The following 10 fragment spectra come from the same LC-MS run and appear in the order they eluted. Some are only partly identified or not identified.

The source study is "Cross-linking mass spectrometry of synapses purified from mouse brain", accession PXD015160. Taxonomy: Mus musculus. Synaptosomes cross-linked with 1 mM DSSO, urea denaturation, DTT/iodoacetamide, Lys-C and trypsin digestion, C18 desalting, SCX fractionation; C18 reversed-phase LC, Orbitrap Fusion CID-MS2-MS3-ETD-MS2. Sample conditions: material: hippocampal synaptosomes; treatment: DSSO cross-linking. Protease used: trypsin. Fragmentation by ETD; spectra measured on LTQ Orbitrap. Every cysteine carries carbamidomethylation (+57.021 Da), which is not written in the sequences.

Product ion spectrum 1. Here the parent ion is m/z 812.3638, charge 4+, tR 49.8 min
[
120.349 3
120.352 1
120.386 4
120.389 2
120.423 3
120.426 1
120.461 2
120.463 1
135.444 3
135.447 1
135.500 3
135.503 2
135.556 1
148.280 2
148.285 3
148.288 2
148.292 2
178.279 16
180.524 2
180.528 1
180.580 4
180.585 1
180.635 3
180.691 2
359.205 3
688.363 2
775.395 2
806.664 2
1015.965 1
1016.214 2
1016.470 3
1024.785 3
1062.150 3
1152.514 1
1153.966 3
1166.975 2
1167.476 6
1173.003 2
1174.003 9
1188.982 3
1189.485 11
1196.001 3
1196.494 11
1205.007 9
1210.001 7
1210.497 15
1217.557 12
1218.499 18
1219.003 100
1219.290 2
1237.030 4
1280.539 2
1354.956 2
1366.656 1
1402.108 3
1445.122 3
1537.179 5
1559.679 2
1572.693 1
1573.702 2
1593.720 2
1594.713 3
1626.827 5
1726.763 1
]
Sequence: SAQPSGEGNTTNHDEGHLM[+15.9949]PQNHSLESDLK
P(correct): 60%
Fragment matches: 1237.030 c23 2+; 1024.785 z28 3+; 1445.122 c27 2+; 359.205 z3; 688.363 z6; 1280.539 c24 2+; 775.395 z7

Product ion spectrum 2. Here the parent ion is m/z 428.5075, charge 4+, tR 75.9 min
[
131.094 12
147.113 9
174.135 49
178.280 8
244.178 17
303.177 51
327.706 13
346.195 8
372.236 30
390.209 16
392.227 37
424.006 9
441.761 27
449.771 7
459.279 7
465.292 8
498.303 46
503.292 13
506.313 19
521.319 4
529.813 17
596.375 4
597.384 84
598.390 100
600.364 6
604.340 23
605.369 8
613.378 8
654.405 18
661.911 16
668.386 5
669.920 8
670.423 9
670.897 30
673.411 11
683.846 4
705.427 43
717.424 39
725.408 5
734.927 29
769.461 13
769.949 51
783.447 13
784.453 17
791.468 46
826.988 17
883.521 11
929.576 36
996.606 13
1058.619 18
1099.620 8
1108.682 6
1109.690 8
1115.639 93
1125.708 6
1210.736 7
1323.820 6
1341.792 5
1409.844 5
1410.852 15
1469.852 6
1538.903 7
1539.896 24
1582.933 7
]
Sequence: RESLTLIVEGKPQIK
P(correct): 99%
Fragment matches: 598.390 z5+H; 1115.639 c10; 597.384 z5; 769.949 z14 2+; 303.177 c2; 174.135 c1; 791.468 c14 2+; 498.303 z9 2+; 705.427 z13 2+; 717.424 c6; 392.227 z7 2+; 929.576 c8; 670.897 c12 2+; 372.236 z3; 734.927 c13 2+; 441.761 z8 2+; 1539.896 z14+H; 604.340 c5; 654.405 z6; 1058.619 c9; 244.178 z2; 784.453 z7+H; 529.813 c9 2+; 390.209 c3; 661.911 z12 2+; 1410.852 z13+H; 996.606 z9+H; 783.447 z7; 327.706 z6 2+; 503.292 c4; 131.094 z1; 883.521 z8+H; 147.113 y1; 670.423 y6; 1109.690 z10+H; 465.292 c8 2+; 605.369 z11 2+; 1210.736 z11+H; 1323.820 z12+H; 1108.682 z10; 1409.844 z13

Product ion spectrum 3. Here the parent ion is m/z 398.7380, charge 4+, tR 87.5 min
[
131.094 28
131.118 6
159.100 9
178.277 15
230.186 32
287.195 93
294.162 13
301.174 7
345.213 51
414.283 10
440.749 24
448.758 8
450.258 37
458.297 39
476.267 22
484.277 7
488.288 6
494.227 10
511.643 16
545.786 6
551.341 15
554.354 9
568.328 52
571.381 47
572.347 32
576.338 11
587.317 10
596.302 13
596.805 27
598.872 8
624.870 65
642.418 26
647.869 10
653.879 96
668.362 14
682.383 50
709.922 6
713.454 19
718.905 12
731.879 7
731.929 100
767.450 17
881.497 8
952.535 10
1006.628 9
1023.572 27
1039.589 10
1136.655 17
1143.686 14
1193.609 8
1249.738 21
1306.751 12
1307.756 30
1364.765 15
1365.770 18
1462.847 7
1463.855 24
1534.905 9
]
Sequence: LVDIIAAVPPHYRK
P(correct): 99%
Fragment matches: 731.929 c13 2+; 653.879 c12 2+; 287.195 z2; 624.870 z11 2+; 568.328 z10 2+; 345.213 c3; 682.383 z12 2+; 571.381 c5; 458.297 c4; 450.258 z3; 572.347 c11 2+; 230.186 c2; 131.094 z1; 1023.572 z9+H; 642.418 c6; 440.749 z7 2+; 476.267 z8 2+; 1249.738 z11+H; 713.454 c7; 1365.770 z12+H isotope; 1136.655 z10+H; 1364.765 z12+H; 1143.686 c11; 294.162 z4 2+; 1306.751 c12; 587.317 z4; 952.535 z8+H; 1006.628 c10; 881.497 z7+H; 1462.847 c13; 131.118 c1; 488.288 c13 3+

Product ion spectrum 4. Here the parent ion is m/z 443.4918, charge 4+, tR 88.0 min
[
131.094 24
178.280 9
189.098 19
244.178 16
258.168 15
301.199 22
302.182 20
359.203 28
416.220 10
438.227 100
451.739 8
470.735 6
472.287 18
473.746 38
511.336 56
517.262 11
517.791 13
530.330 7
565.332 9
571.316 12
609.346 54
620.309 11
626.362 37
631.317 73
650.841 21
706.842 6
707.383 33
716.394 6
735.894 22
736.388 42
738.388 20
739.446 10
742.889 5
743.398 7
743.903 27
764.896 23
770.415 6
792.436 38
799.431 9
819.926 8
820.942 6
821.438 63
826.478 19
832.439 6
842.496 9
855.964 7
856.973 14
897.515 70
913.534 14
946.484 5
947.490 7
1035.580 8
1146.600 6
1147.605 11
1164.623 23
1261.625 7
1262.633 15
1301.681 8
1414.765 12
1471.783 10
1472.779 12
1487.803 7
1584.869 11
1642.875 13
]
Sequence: NGIGIHEHASIDLPGIK
P(correct): 99%
Fragment matches: 438.227 c8 2+; 631.317 c12 2+; 897.515 z9; 821.438 c16 2+; 511.336 z5; 609.346 c6; 736.388 c14 2+; 473.746 c9 2+; 792.436 z15 2+; 626.362 z6; 707.383 z13 2+; 359.203 c4; 131.094 z1; 1164.623 z11+H; 764.896 c15 2+; 301.199 z3; 735.894 z14 2+; 650.841 z12 2+; 738.388 c7; 302.182 c3; 826.478 z8; 189.098 c2; 472.287 c5; 244.178 z2; 913.534 y9; 517.791 z10 2+; 1414.765 z13+H; 1472.779 z14+H isotope; 517.262 c10 2+; 1584.869 z15+H; 739.446 z7; 1471.783 z14+H; 842.496 y8; 1301.681 z12+H; 1035.580 z10+H; 1261.625 c12; 1146.600 c11; 820.942 z16 2+; 946.484 c9

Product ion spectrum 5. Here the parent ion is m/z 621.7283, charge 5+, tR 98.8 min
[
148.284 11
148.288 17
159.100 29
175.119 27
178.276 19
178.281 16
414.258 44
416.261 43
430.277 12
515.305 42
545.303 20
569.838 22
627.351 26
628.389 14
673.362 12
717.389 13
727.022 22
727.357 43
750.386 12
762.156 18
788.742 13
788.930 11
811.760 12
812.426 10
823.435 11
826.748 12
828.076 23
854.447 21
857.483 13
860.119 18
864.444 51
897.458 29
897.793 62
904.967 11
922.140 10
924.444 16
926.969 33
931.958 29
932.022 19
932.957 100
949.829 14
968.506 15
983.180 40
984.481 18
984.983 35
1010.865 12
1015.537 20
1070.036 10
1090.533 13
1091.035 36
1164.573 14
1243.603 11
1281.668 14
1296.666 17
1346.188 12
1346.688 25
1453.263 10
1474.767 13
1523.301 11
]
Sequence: ELREQLAQQQVHVEM[+15.9949]DVAKPDLTAALR
P(correct): 90%
Fragment matches: 897.793 z24 3+ isotope; 864.444 c22 3+; 414.258 z4; 416.261 c3; 515.305 z5; 983.180 c26 3+; 984.983 c16 2+ isotope; 926.969 c15 2+; 159.100 z1; 897.458 z24 3+; 175.119 y1; 627.351 z12 2+; 1346.688 c23 2+; 569.838 z11 2+; 854.447 z23 3+; 545.303 c4; 984.481 c16 2+; 628.389 z6; 857.483 c7; 811.760 z22 3+; 673.362 c5; 826.748 c21 3+; 750.386 z20 3+; 430.277 y4; 788.930 c13 2+

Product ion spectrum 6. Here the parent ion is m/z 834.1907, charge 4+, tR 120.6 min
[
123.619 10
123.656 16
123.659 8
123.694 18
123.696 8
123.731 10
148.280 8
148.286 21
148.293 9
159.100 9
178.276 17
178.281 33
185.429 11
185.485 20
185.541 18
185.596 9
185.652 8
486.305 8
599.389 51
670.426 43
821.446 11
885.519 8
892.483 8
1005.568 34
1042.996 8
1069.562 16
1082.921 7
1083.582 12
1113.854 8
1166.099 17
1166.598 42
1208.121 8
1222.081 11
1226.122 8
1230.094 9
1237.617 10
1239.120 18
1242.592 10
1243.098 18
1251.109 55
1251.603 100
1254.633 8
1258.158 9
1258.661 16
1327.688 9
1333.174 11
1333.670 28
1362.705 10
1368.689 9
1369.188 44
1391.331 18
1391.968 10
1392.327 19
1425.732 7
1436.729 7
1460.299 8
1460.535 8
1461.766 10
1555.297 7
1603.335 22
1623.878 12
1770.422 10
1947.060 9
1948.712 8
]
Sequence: IVVHM[+15.9949]AHALKPGEFGLASICNGGGGASALLIEK
P(correct): 60%
Fragment matches: 599.389 z5; 670.426 z6; 1005.568 c9; 1333.670 c27 2+ isotope; 821.446 c7; 1333.174 c27 2+; 1368.689 c28 2+; 486.305 z4; 892.483 c8; 885.519 z9

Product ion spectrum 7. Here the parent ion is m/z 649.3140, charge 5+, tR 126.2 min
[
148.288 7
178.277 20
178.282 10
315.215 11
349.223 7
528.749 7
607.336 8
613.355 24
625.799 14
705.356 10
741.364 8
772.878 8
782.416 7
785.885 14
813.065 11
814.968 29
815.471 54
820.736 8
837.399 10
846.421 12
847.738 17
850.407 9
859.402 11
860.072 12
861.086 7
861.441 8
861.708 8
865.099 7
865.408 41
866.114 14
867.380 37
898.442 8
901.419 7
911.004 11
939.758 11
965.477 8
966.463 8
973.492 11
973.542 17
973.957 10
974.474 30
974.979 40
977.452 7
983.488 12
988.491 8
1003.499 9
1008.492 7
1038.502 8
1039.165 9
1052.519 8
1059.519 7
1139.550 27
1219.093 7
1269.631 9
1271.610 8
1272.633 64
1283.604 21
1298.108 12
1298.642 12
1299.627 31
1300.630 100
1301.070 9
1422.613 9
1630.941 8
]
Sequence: SSCSLSVADVDRHIEQLTTASEHCDLAIK
P(correct): 90%
Fragment matches: 847.738 c23 3+; 785.885 z14 2+; 315.215 z3; 837.399 c15 2+; 850.407 z15 2+; 772.878 c14 2+; 1008.492 c18 2+; 528.749 z9 2+

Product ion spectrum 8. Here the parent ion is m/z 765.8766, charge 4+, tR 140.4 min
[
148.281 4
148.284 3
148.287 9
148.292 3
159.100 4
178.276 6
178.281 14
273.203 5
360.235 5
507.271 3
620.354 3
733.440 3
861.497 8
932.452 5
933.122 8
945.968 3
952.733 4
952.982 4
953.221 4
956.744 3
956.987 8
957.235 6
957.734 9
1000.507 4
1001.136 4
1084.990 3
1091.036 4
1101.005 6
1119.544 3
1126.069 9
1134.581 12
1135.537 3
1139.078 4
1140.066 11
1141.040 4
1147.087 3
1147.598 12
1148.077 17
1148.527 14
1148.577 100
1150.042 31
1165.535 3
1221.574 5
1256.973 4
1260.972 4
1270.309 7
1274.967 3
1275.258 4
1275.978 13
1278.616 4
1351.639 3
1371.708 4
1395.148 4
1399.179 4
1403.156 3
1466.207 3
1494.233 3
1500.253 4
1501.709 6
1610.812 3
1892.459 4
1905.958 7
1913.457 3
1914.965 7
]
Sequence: RVSM[+15.9949]ILQSPAFCEELESM[+15.9949]IQEQFKK
P(correct): 90%
Fragment matches: 861.497 c7; 1101.005 z18 2+; 1221.574 z20 2+; 360.235 c3; 273.203 c2; 1395.148 z23 2+; 620.354 c5; 1466.207 c24 2+; 507.271 c4; 1351.639 z22 2+; 733.440 c6

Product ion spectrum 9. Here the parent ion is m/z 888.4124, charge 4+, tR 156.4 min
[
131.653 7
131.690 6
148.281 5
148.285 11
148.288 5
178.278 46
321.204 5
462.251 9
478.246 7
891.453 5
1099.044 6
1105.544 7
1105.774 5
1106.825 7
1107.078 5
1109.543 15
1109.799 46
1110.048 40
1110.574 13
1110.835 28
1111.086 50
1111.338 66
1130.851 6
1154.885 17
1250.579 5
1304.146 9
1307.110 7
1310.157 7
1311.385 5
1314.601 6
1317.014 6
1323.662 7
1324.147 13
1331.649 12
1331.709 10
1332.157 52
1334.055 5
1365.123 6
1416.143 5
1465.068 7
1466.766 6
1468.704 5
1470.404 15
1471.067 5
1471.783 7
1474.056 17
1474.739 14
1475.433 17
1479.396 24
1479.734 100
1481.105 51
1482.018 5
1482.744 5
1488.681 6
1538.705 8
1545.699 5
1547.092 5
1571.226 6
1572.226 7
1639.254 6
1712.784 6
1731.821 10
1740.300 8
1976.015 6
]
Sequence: FRCPEALFQPSFLGM[+15.9949]ESCGIHETTFNSIMK
P(correct): 60%
Fragment matches: 462.251 z4; 1488.681 c25 2+; 321.204 c2; 891.453 c7; 1545.699 c26 2+

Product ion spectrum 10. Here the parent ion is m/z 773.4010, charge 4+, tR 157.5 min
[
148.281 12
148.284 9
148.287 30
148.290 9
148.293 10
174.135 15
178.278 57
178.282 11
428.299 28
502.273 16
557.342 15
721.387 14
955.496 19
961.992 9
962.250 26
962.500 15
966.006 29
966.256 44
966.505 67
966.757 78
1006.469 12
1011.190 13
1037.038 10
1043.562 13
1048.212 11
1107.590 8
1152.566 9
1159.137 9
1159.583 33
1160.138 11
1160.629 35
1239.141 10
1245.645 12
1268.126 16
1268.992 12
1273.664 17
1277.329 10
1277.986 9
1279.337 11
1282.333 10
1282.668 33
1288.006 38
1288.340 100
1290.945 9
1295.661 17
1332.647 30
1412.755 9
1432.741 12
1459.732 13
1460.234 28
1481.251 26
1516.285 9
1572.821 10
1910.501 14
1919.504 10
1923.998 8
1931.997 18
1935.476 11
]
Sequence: RDVNNFDQDFTREEPILTLVDEAIIK
P(correct): 90%
Fragment matches: 1332.647 c22 2+; 428.299 z4; 1460.234 z25 2+ isotope; 1481.251 c25 2+; 1295.661 z22 2+; 1268.126 c21 2+; 502.273 c4; 557.342 z5; 174.135 c1; 1459.732 z25 2+; 1043.562 z18 2+; 1006.469 c8; 1107.590 z19 2+